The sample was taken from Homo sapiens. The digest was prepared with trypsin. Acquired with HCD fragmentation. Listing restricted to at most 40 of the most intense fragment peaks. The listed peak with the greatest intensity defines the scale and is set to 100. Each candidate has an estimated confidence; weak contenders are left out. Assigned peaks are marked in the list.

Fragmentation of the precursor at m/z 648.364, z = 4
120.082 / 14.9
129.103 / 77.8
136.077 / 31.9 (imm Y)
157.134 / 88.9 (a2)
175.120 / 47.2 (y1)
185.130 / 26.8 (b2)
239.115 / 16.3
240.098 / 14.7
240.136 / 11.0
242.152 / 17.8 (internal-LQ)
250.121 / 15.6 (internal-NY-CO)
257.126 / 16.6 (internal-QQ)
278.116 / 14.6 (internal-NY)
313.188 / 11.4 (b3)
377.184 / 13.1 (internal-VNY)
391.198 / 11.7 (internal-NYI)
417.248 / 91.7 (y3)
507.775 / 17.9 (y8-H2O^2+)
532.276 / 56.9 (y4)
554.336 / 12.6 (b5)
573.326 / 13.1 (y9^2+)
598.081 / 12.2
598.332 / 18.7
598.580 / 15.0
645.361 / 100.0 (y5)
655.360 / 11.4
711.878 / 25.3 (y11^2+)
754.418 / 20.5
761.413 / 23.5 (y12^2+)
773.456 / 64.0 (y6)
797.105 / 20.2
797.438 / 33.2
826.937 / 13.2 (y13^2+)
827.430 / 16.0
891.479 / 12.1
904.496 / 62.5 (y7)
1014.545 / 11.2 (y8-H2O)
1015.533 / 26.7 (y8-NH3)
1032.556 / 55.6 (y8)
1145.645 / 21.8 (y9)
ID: ALQQLKQKMVNYIQMKLDLER (prob. 99%)
Elemental formula: C114H196N32O32S2; Backbone bonds with an ion: 14 of 20; From protein: Twinfilin-2 (TWF2, Q6IBS0); Taxon: Homo sapiens; Stretches of unproven order: A1-L2, Q4-L5, K6-K8, N11-Y12, L19-E20